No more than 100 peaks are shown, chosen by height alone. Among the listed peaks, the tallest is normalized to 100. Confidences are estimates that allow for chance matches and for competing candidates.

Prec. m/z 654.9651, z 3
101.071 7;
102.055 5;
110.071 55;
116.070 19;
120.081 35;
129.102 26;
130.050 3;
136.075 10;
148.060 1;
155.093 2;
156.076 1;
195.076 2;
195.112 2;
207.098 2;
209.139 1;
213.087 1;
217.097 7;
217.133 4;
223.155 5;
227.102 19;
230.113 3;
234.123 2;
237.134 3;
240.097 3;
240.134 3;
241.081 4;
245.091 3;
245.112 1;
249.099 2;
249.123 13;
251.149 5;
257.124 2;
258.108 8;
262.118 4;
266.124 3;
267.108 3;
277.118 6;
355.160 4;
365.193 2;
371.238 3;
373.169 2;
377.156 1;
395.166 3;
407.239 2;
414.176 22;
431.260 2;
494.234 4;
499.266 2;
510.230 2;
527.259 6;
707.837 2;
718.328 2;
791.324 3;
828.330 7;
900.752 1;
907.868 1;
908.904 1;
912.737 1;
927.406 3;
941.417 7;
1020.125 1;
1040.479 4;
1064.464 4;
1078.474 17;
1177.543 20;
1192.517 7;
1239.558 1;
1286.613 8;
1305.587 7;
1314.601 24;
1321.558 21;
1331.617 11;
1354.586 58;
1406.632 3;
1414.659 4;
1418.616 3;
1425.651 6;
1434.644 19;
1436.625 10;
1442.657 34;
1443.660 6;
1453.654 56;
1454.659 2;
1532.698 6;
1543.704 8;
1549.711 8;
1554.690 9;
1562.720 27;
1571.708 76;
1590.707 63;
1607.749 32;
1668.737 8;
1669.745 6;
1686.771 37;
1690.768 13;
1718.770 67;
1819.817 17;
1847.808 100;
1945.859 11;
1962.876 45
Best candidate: FEHIFYRMDDVHQEP [99%]
Molecular formula: C89H123N23O26S; Error: +0.2 ppm; Matched intensity: 63%; Backbone bonds with an ion: 9 of 14; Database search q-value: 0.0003; Taxon: Bos taurus; Precursor neutral mass: 1961.873 Da; Order taken from the database: F1-E2, F5-D9
Ion assignments: 1847.808 -> b14, 1718.770 -> b13, 1590.707 -> b12, 1354.586 -> b10, 1453.654 -> b11, 110.071 -> H immonium, 1962.876 -> precursor, 1686.771 -> y13, 120.081 -> F immonium, 1562.720 -> a12, 414.176 -> b3, 227.102 -> y2-H2O, 116.070 -> y1, 1819.817 -> a14, 249.123 -> a2, 1690.768 -> a13, 1436.625 -> y11, 136.075 -> Y immonium, 258.108 -> int. QE, 1549.711 -> y12, 101.071 -> Q immonium, 527.259 -> b4, 277.118 -> b2, 1425.651 -> a11, 251.149 -> int. HI, 223.155 -> int. HI-CO, 102.055 -> E immonium, 355.160 -> y3-H2O, 494.234 -> int. VHQE, 1418.616 -> y11-H2O, 266.124 -> int. HQ, 240.097 -> int. QE-H2O, 230.113 -> int. QE-CO, 267.108 -> int. EH, 237.134 -> int. VH, 395.166 -> int. HQE, 373.169 -> y3, 718.328 -> b11-H2O^2, 365.193 -> int. VHQ, 1454.659 -> b11 M+1, 499.266 -> a4, 249.099 -> int. EH-H2O, 510.230 -> y4, 245.112 -> y2, 209.139 -> int. VH-CO, 1239.558 -> b9, 377.156 -> int. HQE-H2O

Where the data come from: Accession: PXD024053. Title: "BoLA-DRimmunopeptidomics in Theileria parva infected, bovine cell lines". The sample analysed here came from Bos taurus. Sample preparation did not include digestion with a protease.